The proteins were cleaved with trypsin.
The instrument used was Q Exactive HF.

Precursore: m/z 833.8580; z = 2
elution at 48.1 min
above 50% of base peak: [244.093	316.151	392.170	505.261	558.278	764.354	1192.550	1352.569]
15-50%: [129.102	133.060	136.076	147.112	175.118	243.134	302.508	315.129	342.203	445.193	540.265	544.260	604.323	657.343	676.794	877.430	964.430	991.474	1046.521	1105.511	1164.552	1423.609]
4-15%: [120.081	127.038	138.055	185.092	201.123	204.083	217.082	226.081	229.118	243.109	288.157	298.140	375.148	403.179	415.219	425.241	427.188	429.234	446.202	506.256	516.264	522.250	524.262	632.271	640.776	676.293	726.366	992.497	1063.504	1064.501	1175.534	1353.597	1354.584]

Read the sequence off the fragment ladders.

At charge 2+, a precursor m/z of 833.8580 gives a neutral mass of 1665.701 Da.

y ladder (C-terminus first), start = water + proton (19.018):
y1 175.118: +156.100 = R
y3 392.170: +217.052 = a gap that fits C(+57.02) + G (order open)
y4 505.261: +113.091 = L/I
y5 604.323: +99.062 = V
y6 764.354: +160.031 = C(+57.02)
y7 877.430: +113.076 = L/I
y8 991.474: +114.044 = N
y9 1105.511: +114.037 = N
y10 1192.550: +87.039 = S
y11 1352.569: +160.019 = C(+57.02)
y12 1423.609: +71.040 = A
Going from the last y ion to the whole peptide (MH+): 243.10 = a gap that fits D + Q, or E + N, or G + W (order open)

Here is the b series, read from the N-terminus and starting from a proton (1.007):
b2 244.093: +243.086 = a gap that fits D + Q, or E + N, or G + W (order open)
b3 315.129: +71.036 = A

From these steps alone: [gap 243.086]AC[Carbamidomethyl]SNNLC[Carbamidomethyl]VL[gap 217.052]R. Read L as L or I.

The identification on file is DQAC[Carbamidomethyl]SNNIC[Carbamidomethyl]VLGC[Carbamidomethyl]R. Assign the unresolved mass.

DQ weighs 243.086, for the gap of 243.086.
GC[Carbamidomethyl] weighs 217.052, for the gap of 217.052.
Whole peptide: calculated 1665.702 Da, measured 1665.701.

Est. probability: 99%
What each peak is: [(175.118, "y1"), (226.081, "b2-18"), (244.093, "b2"), (315.129, "b3"), (375.148, "y3-17"), (392.170, "y3"), (505.261, "y4"), (604.323, "y5"), (676.794, "y11^2"), (764.354, "y6"), (877.430, "y7"), (991.474, "y8"), (1105.511, "y9"), (1175.534, "y10-17"), (1192.550, "y10"), (1352.569, "y11"), (1423.609, "y12")]